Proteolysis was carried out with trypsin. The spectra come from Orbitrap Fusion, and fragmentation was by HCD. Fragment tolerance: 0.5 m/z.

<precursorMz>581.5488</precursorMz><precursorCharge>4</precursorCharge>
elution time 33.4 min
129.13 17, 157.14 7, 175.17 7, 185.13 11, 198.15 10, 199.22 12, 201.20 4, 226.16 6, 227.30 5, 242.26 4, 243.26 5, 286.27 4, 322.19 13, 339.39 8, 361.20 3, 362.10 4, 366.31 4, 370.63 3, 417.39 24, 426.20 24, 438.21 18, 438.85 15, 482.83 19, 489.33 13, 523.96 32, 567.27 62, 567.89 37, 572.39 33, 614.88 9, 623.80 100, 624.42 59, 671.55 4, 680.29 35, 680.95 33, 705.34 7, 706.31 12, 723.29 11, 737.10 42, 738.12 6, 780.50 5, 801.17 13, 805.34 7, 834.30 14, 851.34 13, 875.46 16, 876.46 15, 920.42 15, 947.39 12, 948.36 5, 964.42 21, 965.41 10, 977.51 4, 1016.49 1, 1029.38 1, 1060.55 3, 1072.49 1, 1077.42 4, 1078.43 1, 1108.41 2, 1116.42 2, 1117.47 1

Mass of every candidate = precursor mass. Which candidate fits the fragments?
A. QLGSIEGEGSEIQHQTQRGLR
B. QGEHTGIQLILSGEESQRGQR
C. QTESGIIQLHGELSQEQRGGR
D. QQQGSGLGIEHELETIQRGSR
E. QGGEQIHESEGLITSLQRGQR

B
Matched b and y fragment ions: 2 for A, 19 for B, 3 for C, 2 for D and 5 for E.

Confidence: 99%
Ion assignments:
175.17  y(1)
366.31  y(6)^2
523.96  y(9)^2
567.27  y(10)^2
623.80  y(11)^2
680.29  y(12)^2
737.10  y(13)^2
801.17  y(14)^2
572.39  y(15)^3
723.29  b(7)
362.10  b(7)^2
851.34  b(8)
426.20  b(8)^2
964.42  b(9)
482.83  b(9)^2
1077.42  b(10)
157.14  y(1)-H2O
286.27  y(2)-NH3
614.88  y(11)-H2O^2
671.55  y(12)-H2O^2
705.34  b(7)-H2O
706.31  b(7)-NH3
834.30  b(8)-NH3
947.39  b(9)-NH3
948.36  b(9)-NH3 isotope
965.41  b(9) isotope
1078.43  b(10) isotope